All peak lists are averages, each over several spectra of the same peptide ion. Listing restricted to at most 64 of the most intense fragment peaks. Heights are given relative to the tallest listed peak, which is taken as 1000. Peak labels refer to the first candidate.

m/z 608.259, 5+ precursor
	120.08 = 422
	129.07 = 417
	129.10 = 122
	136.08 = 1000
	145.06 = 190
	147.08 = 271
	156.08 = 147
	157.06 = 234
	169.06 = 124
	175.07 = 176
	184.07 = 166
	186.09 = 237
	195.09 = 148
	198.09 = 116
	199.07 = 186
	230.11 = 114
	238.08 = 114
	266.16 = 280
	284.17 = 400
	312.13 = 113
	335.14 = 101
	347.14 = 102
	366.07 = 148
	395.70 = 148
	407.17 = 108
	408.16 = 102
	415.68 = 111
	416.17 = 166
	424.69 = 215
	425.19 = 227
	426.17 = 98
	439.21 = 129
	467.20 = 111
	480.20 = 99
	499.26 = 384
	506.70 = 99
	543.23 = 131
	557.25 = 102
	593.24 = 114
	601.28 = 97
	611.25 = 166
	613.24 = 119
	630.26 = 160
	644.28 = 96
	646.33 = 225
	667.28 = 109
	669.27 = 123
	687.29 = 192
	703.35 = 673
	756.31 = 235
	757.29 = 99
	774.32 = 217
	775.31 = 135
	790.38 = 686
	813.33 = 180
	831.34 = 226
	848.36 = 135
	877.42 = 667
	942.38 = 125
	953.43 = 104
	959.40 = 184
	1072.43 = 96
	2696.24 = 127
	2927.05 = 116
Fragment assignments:
mz,ion
120.08,imm F
129.10,y1-18
136.08,imm Y
145.06,int GS
147.08,int SS-28
157.06,int SS-18
175.07,int SS
186.09,int GQ
195.09,int HG
266.16,y2-18
284.17,y2
335.14,b7-18^2
395.70,y7^2
407.17,b9-18^2
416.17,b9^2
439.21,y8^2
480.20,b10^2
499.26,y4
543.23,b5
611.25,b19^3
613.24,b6-17
630.26,b6
646.33,y5
669.27,b7-18
687.29,b7
703.35,y6
756.31,b8-18
757.29,b8-17
774.32,b8
775.31,b8+i
790.38,y7
813.33,b9-18
831.34,b9
877.42,y8
942.38,b10-17
959.40,b10
1072.43,b23-17^2
ID: YGQHGSGSGQSSSNDTHGSGSGQSSGFSQHK
Reliability: high, 90%
Mods: none; Monoisotopic mass: 3036.2579 Da; Protein match: Hornerin (HRNR, Q86YZ3); Residues: 205-235; Protein's organism: Homo sapiens; Order not fixed by the main ion series: Y1-G5, S11-S19, G20-Q23, S28-Q29, H30-K31

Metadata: The sample under study is from Homo sapiens. Fragment ions were generated by HCD.